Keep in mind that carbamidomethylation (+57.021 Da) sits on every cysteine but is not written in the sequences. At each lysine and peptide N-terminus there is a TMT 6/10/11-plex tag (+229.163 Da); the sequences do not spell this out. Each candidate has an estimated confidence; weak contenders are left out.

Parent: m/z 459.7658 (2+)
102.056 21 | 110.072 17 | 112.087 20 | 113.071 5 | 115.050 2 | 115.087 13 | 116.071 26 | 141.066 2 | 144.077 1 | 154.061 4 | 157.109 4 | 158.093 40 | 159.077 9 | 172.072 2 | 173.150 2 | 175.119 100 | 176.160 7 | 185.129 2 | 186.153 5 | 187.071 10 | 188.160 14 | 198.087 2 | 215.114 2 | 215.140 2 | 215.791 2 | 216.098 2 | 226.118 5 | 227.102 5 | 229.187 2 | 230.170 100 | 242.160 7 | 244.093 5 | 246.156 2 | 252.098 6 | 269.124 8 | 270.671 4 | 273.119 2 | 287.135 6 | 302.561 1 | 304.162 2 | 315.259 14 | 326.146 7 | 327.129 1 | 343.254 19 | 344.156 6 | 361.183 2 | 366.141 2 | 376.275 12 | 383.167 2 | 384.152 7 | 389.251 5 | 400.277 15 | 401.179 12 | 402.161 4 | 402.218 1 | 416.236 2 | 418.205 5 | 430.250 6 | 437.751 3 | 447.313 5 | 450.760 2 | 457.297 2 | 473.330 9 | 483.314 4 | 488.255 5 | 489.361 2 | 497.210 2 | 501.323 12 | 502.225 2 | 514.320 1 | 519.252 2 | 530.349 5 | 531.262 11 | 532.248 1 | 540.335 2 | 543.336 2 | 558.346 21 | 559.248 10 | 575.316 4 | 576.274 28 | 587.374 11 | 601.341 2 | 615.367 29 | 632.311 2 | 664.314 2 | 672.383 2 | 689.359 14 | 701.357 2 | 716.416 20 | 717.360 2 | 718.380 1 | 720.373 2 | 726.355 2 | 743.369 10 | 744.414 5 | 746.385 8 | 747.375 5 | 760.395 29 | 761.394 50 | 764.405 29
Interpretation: LGTGGER
How sure: 99%
Other contenders: nothing close
PTMs: only the fixed ones
Formula: C35[13C]4H68N11[15N]O13
Calculated monoisotopic mass: 917.5133 Da
Error: +4.0 ppm
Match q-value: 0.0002
Source protein: Putative mitochondrial transporter UCP3 (Ucp3, P56501)
Residues: 147-153
Precursor neutral mass: 917.517 Da
Stretches of unproven order: none
Fragment ions: 175.119 = y1; 304.162 = y2; 361.183 = y3; 418.205 = y4; 519.252 = y5; 576.274 = y6; 343.254 = b1; 400.277 = b2; 501.323 = b3; 558.346 = b4; 615.367 = b5; 744.414 = b6; 157.109 = y1-H2O; 158.093 = y1-NH3; 287.135 = y2-NH3; 344.156 = y3-NH3; 401.179 = y4-NH3; 502.225 = y5-NH3; 559.248 = y6-NH3; 483.314 = b3-H2O; 540.335 = b4-H2O; 315.259 = a1; 473.330 = a3; 530.349 = a4; 587.374 = a5; 716.416 = a6; 450.760 = p-H2O 2+; 198.087 = GTG-H2O internal; 216.098 = GTG internal; 244.093 = GGE internal; 273.119 = GTGG internal; 102.056 = imm(E); 112.087 = imm(R-NH3); 230.170 = tag ion

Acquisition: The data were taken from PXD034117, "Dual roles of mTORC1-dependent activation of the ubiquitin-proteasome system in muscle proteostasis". Taxon: Mus musculus. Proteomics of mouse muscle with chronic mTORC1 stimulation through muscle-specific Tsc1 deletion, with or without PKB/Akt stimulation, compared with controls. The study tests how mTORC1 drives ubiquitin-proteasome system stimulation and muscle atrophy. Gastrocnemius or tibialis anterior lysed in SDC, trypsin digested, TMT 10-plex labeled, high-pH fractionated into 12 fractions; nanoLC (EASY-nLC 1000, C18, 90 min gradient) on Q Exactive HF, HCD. Conditions of this sample: material: skeletal muscle. The protease used was trypsin. Tandem mass spectra were obtained on Q Exactive HF.